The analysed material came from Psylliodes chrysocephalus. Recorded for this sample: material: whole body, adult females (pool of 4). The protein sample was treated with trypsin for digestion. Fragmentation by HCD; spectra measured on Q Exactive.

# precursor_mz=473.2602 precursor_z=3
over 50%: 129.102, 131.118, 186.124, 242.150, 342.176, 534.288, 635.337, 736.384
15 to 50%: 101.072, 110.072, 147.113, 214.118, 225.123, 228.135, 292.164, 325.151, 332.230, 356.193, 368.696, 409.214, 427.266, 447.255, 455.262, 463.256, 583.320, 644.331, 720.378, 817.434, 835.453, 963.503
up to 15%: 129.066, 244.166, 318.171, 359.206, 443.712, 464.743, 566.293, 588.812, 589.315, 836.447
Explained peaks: 147.113 [y1], 332.230 [y3], 447.255 [y4], 534.288 [y5], 635.337 [y6], 318.171 [y6^2+], 736.384 [y7], 368.696 [y7^2+], 835.453 [y8], 963.503 [y9], 588.812 [y11^2+], 242.150 [b2], 356.193 [b3], 455.262 [b4], 583.320 [b5], 129.102 [y1-H2O], 817.434 [y8-H2O], 644.331 [y12-NH3^2+], 225.123 [b2-NH3], 566.293 [b5-NH3], 427.266 [a4], 186.124 [internal GK], 214.118 [internal NV], 228.135 [internal VQ], 342.176 [internal QNV], 101.072 [imm(Q)], 589.315 [y11^2+ iso1]
Best candidate: LQNVQVTTSN[+0.9840]GKK
ID confidence: high
Elemental formula: C59H104N18O22
Calculated monoisotopic mass: 1416.7573 Da
Error: +1.1 ppm
Matched intensity: 81%
Backbone bonds with an ion: 10 of 12
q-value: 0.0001
Organism: Psylliodes chrysocephalus
Observed mass: 1416.759 Da